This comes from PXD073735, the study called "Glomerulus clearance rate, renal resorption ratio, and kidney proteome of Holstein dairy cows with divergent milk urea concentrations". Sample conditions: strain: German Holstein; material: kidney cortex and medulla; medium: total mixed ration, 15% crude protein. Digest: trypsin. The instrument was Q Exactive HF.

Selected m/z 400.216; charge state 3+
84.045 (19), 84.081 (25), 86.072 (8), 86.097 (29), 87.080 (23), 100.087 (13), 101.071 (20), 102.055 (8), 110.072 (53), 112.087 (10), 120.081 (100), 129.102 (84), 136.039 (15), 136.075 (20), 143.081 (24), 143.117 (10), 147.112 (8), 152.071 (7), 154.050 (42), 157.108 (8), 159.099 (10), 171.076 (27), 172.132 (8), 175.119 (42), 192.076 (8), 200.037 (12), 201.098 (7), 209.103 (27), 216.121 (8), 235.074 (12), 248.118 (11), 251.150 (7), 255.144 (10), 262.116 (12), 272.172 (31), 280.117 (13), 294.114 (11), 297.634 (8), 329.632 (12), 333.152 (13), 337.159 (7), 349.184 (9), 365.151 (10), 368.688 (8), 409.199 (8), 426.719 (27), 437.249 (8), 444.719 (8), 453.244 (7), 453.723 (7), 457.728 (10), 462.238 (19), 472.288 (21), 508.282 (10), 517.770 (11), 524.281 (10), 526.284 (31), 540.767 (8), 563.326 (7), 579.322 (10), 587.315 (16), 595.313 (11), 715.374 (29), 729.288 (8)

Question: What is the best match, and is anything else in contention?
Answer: FKAHQDSLPR
Probability correct: 99%
Lower-ranked matches: n/a

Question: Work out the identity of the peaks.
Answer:
m/z 175.119: y1
m/z 272.172: y2
m/z 472.288: y4
m/z 587.315: y5
m/z 715.374: y6
m/z 426.719: y7^2
m/z 462.238: y8^2
m/z 526.284: y9^2
m/z 157.108: y1-18
m/z 255.144: y2-17
m/z 349.184: y6-18^2
m/z 453.723: y8-17^2
m/z 517.770: y9-17^2
m/z 84.045: Q-17 immonium
m/z 84.081: K-17 immonium
m/z 86.097: L/I immonium
m/z 101.071: Q immonium
m/z 110.072: H immonium
m/z 112.087: R-17 immonium
m/z 120.081: F immonium

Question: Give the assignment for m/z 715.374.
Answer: At m/z 715.374: y6, corresponding to the last 6 residues (QDSLPR), charge 1+.

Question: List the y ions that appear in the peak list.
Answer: y1, y2, y4, y5, y6, y7, y8 and y9.